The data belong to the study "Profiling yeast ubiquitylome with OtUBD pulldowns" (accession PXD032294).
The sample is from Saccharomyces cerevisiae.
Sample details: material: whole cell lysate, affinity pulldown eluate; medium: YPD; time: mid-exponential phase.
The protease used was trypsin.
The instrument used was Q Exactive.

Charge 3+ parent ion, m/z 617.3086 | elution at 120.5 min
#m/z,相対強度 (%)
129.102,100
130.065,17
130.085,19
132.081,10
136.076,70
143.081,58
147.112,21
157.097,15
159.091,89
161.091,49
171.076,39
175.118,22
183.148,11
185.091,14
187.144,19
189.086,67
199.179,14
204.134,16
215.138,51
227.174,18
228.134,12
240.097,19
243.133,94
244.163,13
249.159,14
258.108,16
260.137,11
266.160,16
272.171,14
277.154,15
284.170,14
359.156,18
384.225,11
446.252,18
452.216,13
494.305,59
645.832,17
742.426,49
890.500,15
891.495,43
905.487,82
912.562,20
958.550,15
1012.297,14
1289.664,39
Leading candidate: STSTPSPTWYTFPLHK
Estimated probability: 0.90
Modifications: none
Elemental formula: C87H124N20O25
Share of listed intensity explained: 57%
Protein match: ERAD-associated E3 ubiquitin-protein ligase HRD1 (HRD1, Q08109)
Protein positions: 473-488
Fragment annotation: {"147.112": "y1", "284.170": "y2", "494.305": "y4", "742.426": "y6", "905.487": "y7", "1289.664": "y10", "189.086": "b2", "129.102": "y1-H2O", "130.085": "y1-NH3", "266.160": "y2-H2O", "171.076": "b2-H2O", "258.108": "b3-H2O", "359.156": "b4-H2O", "161.091": "a2", "157.097": "int PS-CO", "185.091": "int PS", "136.076": "imm. Y", "159.091": "imm. W"}